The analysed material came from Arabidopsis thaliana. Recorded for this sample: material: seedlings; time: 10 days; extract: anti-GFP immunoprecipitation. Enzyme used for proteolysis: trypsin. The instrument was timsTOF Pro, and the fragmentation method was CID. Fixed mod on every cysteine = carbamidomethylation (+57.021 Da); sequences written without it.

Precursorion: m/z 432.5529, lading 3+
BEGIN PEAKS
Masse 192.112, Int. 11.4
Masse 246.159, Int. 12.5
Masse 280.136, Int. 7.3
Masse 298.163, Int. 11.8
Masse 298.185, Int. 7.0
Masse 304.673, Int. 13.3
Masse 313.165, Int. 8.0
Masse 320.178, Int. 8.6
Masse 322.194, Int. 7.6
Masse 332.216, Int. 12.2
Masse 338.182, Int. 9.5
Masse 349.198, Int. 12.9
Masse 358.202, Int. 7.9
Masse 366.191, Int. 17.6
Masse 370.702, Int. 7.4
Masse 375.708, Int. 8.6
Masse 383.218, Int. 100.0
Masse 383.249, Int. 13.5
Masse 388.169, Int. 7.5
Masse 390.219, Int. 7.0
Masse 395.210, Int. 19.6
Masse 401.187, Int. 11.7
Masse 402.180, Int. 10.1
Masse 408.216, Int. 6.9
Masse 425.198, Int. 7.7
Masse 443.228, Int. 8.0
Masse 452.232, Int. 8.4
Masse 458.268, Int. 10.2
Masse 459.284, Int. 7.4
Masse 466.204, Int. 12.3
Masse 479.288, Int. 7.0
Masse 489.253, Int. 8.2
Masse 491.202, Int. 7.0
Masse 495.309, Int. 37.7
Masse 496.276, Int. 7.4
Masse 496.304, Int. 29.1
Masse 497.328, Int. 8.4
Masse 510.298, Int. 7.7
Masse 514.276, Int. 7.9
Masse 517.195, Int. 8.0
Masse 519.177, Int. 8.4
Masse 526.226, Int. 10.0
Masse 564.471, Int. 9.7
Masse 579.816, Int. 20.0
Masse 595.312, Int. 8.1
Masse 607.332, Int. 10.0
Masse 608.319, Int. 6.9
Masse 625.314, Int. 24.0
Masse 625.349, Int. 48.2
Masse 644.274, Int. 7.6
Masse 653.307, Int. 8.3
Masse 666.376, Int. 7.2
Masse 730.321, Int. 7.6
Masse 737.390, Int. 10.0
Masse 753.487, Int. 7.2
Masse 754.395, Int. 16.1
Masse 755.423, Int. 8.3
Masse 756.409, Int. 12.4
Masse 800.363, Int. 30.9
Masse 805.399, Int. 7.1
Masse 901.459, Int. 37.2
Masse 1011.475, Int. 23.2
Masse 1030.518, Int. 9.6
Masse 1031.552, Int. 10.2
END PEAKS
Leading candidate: HKEFEEIHAR [high]
Modified residues: none | Molecular formula: C57H86N18O17 | Intensity explained: 41% | Bond coverage: 7 of 9 | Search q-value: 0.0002 | Order taken from the database: H1-K2, A9-R10
Fragment matches: [(383.218, "y3"), (625.349, "y5"), (901.459, "y7"), (800.363, "b6"), (496.304, "y4"), (395.210, "b3"), (366.191, "y3-NH3"), (754.395, "y6"), (246.159, "y2"), (192.112, "y3++"), (607.332, "y5-H2O"), (1030.518, "y8"), (653.307, "b5-H2O"), (608.319, "y5-NH3")]